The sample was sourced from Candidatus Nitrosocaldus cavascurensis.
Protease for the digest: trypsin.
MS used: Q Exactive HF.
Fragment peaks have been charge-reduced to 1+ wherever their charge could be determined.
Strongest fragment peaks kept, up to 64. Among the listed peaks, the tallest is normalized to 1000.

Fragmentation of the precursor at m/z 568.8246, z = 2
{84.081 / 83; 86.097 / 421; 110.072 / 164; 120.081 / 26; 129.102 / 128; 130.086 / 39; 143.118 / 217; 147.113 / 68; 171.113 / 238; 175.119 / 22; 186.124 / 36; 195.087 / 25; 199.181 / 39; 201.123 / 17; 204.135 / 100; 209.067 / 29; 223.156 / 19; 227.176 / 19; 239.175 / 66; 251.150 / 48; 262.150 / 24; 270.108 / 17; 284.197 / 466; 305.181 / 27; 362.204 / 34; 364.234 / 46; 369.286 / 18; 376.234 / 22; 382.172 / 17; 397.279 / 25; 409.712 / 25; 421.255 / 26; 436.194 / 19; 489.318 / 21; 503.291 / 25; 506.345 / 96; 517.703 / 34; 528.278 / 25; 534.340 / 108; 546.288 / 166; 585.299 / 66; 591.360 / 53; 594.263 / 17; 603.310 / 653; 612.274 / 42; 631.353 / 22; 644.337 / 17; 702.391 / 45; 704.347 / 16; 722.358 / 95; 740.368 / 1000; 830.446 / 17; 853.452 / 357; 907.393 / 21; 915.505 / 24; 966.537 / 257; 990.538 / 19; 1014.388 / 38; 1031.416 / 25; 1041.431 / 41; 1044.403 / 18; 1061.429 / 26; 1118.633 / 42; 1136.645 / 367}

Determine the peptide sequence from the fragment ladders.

With a charge of 2+, the precursor at m/z 568.8246 amounts to 1135.635 Da as a neutral molecule.

Starting from water plus a proton (19.018), the y series reads from the C-terminus:
y1 147.113: +128.095 = K
y2 204.135: +57.022 = G
y3 305.181: +101.046 = T
y4 362.204: +57.023 = G
y6 546.288: +184.084 = a gap consistent with P + S
y7 603.310: +57.022 = G
y8 740.368: +137.058 = H
y9 853.452: +113.084 = L/I
y10 966.537: +113.085 = L/I
Beyond the last y ion, up to the whole peptide (MH+): 170.10 = a gap consistent with A + V, or G + L/I

The b series is read from the N-terminus and starts from a proton (1.007):
b2 171.113: +170.106 = a gap consistent with A + V, or G + L/I
b3 284.197: +113.084 = L/I
b4 397.279: +113.082 = L/I
b5 534.340: +137.061 = H
b6 591.360: +57.020 = G
b? 990.538: +399.178 = an open gap
Last b ion to MH+ minus water: 128.09 = K

That gives [170.106 Da]LLHG[184.084 Da]GTGK; these steps do not settle the rest. Any L could be I.

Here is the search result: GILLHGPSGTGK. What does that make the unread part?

- GI: calculated 170.106, observed 170.106
- PS: calculated 184.085, observed 184.084
The whole peptide comes to 1135.635 Da, against 1135.635 measured.

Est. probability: 99%
Annotated peaks: [(84.081, "imm(K-NH3)"), (86.097, "imm(L/I)"), (110.072, "imm(H)"), (129.102, "y1-H2O"), (130.086, "y1-NH3"), (143.118, "a2"), (147.113, "y1"), (171.113, "b2"), (186.124, "y2-H2O"), (195.087, "int. HG"), (199.181, "int. IL-CO"), (204.135, "y2"), (223.156, "int. LH-CO"), (227.176, "int. IL"), (251.150, "int. LH"), (284.197, "b3"), (305.181, "y3"), (362.204, "y4"), (364.234, "int. LLH"), (369.286, "a4"), (397.279, "b4"), (421.255, "int. LLHG"), (506.345, "a5"), (528.278, "y6-H2O"), (534.340, "b5"), (546.288, "y6"), (585.299, "y7-H2O"), (591.360, "b6"), (603.310, "y7"), (722.358, "y8-H2O"), (740.368, "y8"), (853.452, "y9"), (915.505, "b10-H2O"), (966.537, "y10"), (990.538, "b11"), (1136.645, "p")]